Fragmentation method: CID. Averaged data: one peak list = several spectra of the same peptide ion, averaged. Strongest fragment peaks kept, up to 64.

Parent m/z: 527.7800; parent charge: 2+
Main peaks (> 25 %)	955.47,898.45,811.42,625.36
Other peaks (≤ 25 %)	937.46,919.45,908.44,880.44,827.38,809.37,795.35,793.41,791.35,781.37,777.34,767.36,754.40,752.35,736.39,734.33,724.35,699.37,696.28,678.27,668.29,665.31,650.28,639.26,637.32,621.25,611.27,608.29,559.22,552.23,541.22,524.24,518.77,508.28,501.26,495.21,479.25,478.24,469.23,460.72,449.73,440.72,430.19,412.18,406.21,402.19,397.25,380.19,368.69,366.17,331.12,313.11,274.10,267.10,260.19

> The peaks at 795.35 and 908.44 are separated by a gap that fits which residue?
The observed gap, 113.09, agrees with the residue mass of leucine or isoleucine (L/I), 113.08.

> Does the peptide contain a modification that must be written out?
No.

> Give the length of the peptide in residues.
Number of residues: 10.

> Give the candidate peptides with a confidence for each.
VGSGEVEHIK - 99%

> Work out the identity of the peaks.
260.19  y2 +IK
397.25  y3 +H
625.36  y5 +VE
754.40  y6 +E
811.42  y7 +G
406.21  y7(2+)
898.45  y8 +S
449.73  y8(2+)
955.47  y9 +G
478.24  y9(2+)
430.19  b5
795.35  b8 +VEH
908.44  b9 +I
508.28  y4-H2O
736.39  y6-H2O
368.69  y6-H2O(2+)
793.41  y7-H2O
880.44  y8-H2O
440.72  y8-H2O(2+)
937.46  y9-H2O
469.23  y9-H2O(2+)
412.18  b5-H2O
777.34  b8-H2O
402.19  a5
767.36  a8
518.77  p-H2O(2+)
267.10  internal EH
274.10  internal SGE
331.12  internal GSGE
366.17  internal VEH
380.19  internal EHI
479.25  internal VEHI
495.21  internal EVEH

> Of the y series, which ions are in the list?
y2, y3, y5, y6, y7, y8 and y9.

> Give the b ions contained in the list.
b5, b8 and b9.

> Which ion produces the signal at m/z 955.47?
The signal at m/z 955.47 is annotated y9: the last 9 residues (GSGEVEHIK), charge 1+.